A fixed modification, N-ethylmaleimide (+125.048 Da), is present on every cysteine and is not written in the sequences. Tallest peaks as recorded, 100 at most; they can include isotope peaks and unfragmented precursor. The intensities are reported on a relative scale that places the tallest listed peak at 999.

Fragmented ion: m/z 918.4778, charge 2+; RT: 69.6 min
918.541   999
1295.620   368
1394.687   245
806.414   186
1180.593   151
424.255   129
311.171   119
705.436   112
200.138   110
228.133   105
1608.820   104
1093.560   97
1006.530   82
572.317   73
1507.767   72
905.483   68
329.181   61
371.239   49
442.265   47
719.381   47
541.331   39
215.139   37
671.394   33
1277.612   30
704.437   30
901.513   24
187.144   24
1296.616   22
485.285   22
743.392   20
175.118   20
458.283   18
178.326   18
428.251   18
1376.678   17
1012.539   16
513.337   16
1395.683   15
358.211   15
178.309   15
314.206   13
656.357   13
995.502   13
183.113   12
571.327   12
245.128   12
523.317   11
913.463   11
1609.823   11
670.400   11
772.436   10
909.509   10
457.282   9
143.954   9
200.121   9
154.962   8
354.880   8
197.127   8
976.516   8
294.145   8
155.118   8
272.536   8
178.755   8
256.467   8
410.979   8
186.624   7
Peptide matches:
1) NITLVDSSTVSFSNPVR	99%
Formula: C79H130N22O28; Calculated monoisotopic mass: 1834.9425 Da; Cleavages seen: 14 of 16; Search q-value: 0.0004; Protein: Ubiquitin-like modifier-activating enzyme ATG7 (FGENESH: predicted gene_18.118, A0A0K3CW82); Species: Rhodotorula toruloides; Order not fixed by the main ion series: N1-I2, P15-V16
Peak assignments:
y1	175.118
IT-CO internal	187.144
PV internal	197.127
a2	200.138
IT internal	215.139
b2	228.133
b3-H2O	311.171
TLV internal	314.206
b3	329.181
y3	371.239
b4-H2O	424.255
b4	442.265
y4	485.285
a5	513.337
b5	541.331
y5	572.317
b6	656.357
y6	719.381
b7	743.392
y7	806.414
y8	905.483
b9-H2O	913.463
y9	1006.530
y10	1093.560
y11	1180.593
y12-H2O	1277.612
y12	1295.620
y12 isotope	1296.616
y13-H2O	1376.678
y13	1394.687
y13 isotope	1395.683
y14	1507.767
y15	1608.820
y15 isotope	1609.823

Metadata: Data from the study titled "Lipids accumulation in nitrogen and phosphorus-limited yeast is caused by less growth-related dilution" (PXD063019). The study covers Yarrowia lipolytica and Rhodotorula toruloides. Recorded for this sample: strain: IFO0880; material: cells; method: label-free data-dependent acquisition, Orbitrap Fusion Lumos. Protease for the digest: trypsin. Fragmentation was carried out by HCD.